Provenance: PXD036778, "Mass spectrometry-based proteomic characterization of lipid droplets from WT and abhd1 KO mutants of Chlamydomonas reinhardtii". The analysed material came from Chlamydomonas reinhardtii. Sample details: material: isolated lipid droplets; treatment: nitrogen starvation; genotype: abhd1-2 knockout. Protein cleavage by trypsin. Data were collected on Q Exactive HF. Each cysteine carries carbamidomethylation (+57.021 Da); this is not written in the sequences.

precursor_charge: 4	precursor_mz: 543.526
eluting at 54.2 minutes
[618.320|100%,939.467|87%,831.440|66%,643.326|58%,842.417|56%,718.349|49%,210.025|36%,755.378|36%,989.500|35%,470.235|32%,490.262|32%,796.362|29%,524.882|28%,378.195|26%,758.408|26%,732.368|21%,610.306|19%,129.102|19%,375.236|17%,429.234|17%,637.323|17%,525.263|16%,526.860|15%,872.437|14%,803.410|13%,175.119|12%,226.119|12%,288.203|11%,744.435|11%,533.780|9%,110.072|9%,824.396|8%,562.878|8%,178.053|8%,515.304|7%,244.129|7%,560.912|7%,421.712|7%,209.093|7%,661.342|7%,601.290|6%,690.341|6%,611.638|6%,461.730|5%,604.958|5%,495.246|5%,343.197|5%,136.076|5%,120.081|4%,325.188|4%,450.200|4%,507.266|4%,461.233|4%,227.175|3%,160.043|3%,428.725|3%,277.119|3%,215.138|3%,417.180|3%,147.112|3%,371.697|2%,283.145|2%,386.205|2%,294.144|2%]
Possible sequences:
1. DKVAERFDIASPSHQDSLR - 99%
Modifications: none
Explained intensity: 53%
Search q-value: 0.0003
Protein match: ELMO domain-containing protein (CHLRE_12g557252v5, A0A2K3D5R4)
Species: Chlamydomonas reinhardtii
Ions assigned: 175.12 y1+, 288.20 y2+, 375.24 y3+, 490.26 y4+, 618.32 y5+, 755.38 y6+, 378.20 y6++, 842.42 y7+, 421.71 y7++, 939.47 y8+, 470.24 y8++, 610.31 y16+++, 643.33 y17+++, 244.13 b2+, 343.20 b3+, 601.29 y5-NH3+, 824.40 y7-H2O+, 461.23 y8-H2O++, 461.73 y8-NH3++, 226.12 b2-H2O+, 325.19 b3-H2O+, 525.26 b5-H2O+, 110.07 immonium H, 120.08 immonium F